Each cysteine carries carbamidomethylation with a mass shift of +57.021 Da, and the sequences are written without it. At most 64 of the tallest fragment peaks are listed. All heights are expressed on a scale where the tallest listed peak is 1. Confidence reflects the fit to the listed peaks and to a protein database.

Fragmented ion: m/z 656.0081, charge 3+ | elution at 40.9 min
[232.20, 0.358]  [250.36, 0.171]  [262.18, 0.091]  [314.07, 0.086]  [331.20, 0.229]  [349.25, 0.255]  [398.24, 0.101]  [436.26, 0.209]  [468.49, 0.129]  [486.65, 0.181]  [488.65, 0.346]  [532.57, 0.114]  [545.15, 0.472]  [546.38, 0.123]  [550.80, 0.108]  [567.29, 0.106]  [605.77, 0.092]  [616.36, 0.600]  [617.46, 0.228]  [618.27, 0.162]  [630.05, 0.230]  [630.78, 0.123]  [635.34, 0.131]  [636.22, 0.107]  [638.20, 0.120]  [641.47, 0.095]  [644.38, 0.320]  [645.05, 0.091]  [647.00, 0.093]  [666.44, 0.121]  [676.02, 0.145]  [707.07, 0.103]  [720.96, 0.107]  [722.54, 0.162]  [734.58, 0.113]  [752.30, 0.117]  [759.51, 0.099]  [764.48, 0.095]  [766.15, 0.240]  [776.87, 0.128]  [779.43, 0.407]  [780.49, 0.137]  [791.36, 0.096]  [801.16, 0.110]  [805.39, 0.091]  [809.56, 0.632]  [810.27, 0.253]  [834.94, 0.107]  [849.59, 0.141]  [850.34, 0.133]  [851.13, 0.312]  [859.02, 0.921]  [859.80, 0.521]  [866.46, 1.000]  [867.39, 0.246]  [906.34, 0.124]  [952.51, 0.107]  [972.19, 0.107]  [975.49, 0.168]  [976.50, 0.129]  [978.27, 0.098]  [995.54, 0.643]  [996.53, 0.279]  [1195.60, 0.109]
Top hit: DK(+6)VSSK(+6)NSLESYAFNMK(+6) (confidence 0.99)
Molecular formula: C66[13C]18H134N22O29S; Calculated mass: 1965.0012 Da; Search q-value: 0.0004; Protein: Heat shock cognate 71 kDa protein (Hspa8, P63017); Species: Mus musculus
Peak labels:
866.46	y7
859.02	y15 2+
995.54	y8
809.56	y14 2+
616.36	y5
545.15	y4
779.43	y6
232.20	b2-H2O
996.53	y8 isotope
349.25	b3
867.39	y7 isotope
766.15	y13 2+
331.20	b3-H2O
617.46	y5 isotope
436.26	b4
486.65	b9 2+
722.54	y12 2+
676.02	b12 2+
780.49	y6 isotope
1195.60	y10
550.80	b10 2+
398.24	y3
262.18	b5 2+

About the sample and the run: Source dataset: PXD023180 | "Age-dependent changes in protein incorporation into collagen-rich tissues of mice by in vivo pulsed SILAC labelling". The material is from Mus musculus. Digest: trypsin. Precursors were fragmented using CID. Fragment masses are of low resolution, good to about 0.5 m/z.